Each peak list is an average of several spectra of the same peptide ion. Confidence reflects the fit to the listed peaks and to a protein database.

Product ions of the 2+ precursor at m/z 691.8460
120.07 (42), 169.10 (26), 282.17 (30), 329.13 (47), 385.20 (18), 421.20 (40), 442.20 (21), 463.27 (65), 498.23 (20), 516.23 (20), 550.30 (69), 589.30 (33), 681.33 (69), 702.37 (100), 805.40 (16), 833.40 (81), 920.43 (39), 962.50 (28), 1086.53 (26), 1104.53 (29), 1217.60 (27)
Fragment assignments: 463.27 (y4), 550.30 (y5), 681.33 (y6), 962.50 (y9), 421.20 (b3), 589.30 (b5), 702.37 (b6), 833.40 (b7), 920.43 (b8), 1104.53 (b10), 1217.60 (b11), 1086.53 (b10-H2O), 169.10 (int(PA)), 329.13 (int(C(+57.02)PA))
Proposed peptides:
1. FLC(+57.02)PAIMSPSLF, probability 99%
Mods: carbamidomethylation on C3
Molecular formula: C65H99N13O16S2
Intensity explained: 80%
Order not fixed by the main ion series: F1-C3, P4-A5, P9-S10

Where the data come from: Sample origin: Rattus norvegicus. Precursors were fragmented using CID.